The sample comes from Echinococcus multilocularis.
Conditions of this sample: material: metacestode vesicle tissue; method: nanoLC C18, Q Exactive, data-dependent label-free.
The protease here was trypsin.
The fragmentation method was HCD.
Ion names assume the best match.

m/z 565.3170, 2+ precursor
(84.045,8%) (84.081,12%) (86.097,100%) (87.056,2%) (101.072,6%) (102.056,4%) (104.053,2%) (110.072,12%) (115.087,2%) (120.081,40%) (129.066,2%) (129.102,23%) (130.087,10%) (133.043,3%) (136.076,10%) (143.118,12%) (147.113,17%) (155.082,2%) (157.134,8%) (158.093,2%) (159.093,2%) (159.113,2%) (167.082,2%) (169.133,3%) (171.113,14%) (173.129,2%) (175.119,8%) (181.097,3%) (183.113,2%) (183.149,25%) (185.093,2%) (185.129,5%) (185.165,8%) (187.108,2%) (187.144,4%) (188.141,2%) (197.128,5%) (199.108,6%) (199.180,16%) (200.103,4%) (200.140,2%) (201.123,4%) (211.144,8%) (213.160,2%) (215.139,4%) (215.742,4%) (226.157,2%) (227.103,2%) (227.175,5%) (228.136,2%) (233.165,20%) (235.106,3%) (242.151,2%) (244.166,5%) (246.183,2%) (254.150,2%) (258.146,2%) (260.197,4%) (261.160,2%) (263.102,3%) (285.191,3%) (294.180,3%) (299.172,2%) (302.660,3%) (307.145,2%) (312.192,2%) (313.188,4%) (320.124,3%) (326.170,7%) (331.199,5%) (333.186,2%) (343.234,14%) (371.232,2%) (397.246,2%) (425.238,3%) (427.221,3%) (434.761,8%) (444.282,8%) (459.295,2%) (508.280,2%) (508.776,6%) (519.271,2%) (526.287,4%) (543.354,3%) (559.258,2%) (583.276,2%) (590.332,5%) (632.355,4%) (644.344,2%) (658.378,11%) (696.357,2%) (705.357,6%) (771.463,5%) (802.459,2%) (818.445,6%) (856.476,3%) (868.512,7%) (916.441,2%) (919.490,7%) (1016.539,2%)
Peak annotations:
y(1) 147.11
y(2) 260.20
y(4) 459.30
y(5) 590.33
y(6) 705.36
y(7) 818.45
y(8) 919.49
y(9) 1016.54
y(9)²⁺ 508.78
b(2) 211.14
b(3) 312.19
y(1)-H2O 129.10
y(1)-NH3 130.09
y(3)-NH3 371.23
b(3)-H2O 294.18
a(2) 183.15
internal AQL 313.19
internal PTLD 427.22
imm(Q-NH3) 84.05
imm(K-NH3) 84.08
imm(L/I) 86.10
imm(Q) 101.07
imm(M) 104.05
Match: LPTLDMAQLK
Confidence: very strong
Alternatives: nothing close
Molecular formula: C50H88N12O15S | Intensity explained: 41% | Taxon: Echinococcus multilocularis | Measured neutral mass: 1128.619 Da | Stretches of unproven order: A7-Q8